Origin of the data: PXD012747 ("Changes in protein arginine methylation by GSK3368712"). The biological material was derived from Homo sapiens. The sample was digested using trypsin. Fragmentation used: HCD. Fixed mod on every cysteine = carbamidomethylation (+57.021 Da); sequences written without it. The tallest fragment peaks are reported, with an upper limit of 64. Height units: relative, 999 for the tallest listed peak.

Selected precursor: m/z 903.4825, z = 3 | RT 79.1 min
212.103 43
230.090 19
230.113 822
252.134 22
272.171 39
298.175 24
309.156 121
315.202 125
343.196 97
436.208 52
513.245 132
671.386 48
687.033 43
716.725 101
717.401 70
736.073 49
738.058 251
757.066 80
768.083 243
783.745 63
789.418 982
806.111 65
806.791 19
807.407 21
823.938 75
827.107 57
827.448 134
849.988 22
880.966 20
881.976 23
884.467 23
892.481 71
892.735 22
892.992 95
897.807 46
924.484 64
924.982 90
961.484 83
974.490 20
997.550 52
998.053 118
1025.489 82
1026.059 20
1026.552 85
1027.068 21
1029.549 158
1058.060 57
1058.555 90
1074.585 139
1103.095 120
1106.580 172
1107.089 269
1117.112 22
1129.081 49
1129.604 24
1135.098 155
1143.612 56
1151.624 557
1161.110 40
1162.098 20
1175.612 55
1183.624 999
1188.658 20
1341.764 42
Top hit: TGALPGPGPLSNPR[+28.0313]LGGLPGPGPM[+15.9949]SNPR (35%)
Measured neutral mass: 2707.426 Da
Peaks accounted for: 212.103 [b3-H2O], 230.113 [b3], 252.134 [internal PGP], 272.171 [y2], 298.175 [internal PLS], 309.156 [internal PGPG], 315.202 [a4], 343.196 [b4], 436.208 [y8^2], 513.245 [y10^2], 807.407 [y8-CH4SO], 823.938 [y16^2], 827.107 [y25^3], 827.448 [y25^3 iso1], 880.966 [y17^2], 892.481 [y18-CH4SO^2], 897.807 [parent-NH3^3], 924.484 [y18^2], 924.982 [y18^2 iso1], 961.484 [y10-CH4SO], 997.550 [y20-CH4SO^2], 998.053 [y20-CH4SO^2 iso1], 1025.489 [y10], 1026.059 [y21-CH4SO^2], 1029.549 [y20^2], 1058.060 [y21^2], 1058.555 [y21^2 iso1], 1074.585 [y22-CH4SO^2], 1103.095 [y23-CH4SO^2], 1106.580 [y22^2], 1107.089 [y22^2 iso1], 1135.098 [y23^2], 1151.624 [y24-CH4SO^2], 1183.624 [y24^2]